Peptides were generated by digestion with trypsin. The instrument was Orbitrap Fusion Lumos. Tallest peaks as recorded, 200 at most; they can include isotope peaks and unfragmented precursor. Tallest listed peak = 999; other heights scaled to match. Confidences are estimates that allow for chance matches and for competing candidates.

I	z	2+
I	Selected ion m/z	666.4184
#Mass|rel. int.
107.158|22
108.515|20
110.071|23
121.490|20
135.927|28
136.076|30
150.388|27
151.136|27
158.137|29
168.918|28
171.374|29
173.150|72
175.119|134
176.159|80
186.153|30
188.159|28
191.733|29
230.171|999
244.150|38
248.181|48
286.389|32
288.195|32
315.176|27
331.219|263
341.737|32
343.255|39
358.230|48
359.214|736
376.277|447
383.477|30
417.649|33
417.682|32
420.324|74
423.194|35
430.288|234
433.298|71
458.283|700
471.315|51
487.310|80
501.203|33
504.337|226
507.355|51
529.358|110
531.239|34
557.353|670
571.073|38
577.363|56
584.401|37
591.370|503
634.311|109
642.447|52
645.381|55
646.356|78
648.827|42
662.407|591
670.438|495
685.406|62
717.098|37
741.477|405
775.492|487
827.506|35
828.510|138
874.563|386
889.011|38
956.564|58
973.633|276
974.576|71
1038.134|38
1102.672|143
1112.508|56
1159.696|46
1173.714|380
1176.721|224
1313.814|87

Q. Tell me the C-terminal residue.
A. Lysine, K.

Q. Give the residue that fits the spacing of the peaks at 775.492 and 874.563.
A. The residue mass of valine (V) is 99.068, which matches the gap of 99.071.

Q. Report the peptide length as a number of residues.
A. Residues: 8.

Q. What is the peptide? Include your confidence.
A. {"[TMT6plex]-EVVLASQK[TMT6plex]": 0.99}

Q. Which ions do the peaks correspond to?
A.
376.277 y1
504.337 y2
591.370 y3
662.407 y4
775.492 y5
874.563 y6
973.633 y7
359.214 b1
458.283 b2
557.353 b3
670.438 b4
741.477 b5
828.510 b6
956.564 b7
645.381 y4-NH3
331.219 a1
430.288 a2
529.358 a3
642.447 a4
230.171 intact tag

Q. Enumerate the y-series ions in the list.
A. y1, y2, y3, y4, y5, y6 and y7.

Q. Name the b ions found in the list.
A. b1, b2, b3, b4, b5, b6 and b7.

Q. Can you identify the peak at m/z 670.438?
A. The m/z 670.438 peak is b4, meaning the first 4 residues (EVVL), charge 1+.